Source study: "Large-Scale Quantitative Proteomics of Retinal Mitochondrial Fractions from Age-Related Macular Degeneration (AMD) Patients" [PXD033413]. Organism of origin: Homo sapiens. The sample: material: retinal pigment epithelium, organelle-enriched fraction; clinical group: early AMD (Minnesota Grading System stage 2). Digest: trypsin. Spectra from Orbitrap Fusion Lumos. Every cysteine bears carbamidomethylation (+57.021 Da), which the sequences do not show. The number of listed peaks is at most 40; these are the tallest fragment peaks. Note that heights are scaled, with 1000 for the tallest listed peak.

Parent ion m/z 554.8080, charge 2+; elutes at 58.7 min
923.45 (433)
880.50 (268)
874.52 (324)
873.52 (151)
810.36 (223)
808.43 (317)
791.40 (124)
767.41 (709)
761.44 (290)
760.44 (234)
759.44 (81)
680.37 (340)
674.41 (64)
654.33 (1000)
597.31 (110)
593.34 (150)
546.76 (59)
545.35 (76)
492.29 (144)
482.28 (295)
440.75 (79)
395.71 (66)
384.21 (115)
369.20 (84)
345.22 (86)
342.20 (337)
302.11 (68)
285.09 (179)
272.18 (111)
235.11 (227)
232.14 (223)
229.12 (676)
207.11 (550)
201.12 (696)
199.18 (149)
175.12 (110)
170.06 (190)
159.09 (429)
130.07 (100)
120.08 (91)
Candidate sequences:
#1 DLLIGDIHGR - 0.99
Monoisotopic mass: 1107.6037 Da
Explained intensity: 47%
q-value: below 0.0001
Protein: Low-density lipoprotein receptor-related protein 2 (LRP2, P98164)
Species: Homo sapiens
Matched peaks: 175.12 (y1) | 201.12 (a2) | 229.12 (b2) | 232.14 (y2) | 342.20 (b3) | 369.20 (y3) | 384.21 (y7 2+) | 440.75 (y8 2+) | 482.28 (y4) | 597.31 (y5) | 654.33 (y6) | 767.41 (y7) | 880.50 (y8)
Probable co-eluting peptide: WDQSTFIGR (2+, m/z 555.27): 302.11 (b2) | 345.22 (y3) | 492.29 (y4) | 593.34 (y5) | 680.37 (y6) | 808.43 (y7) | 923.45 (y8)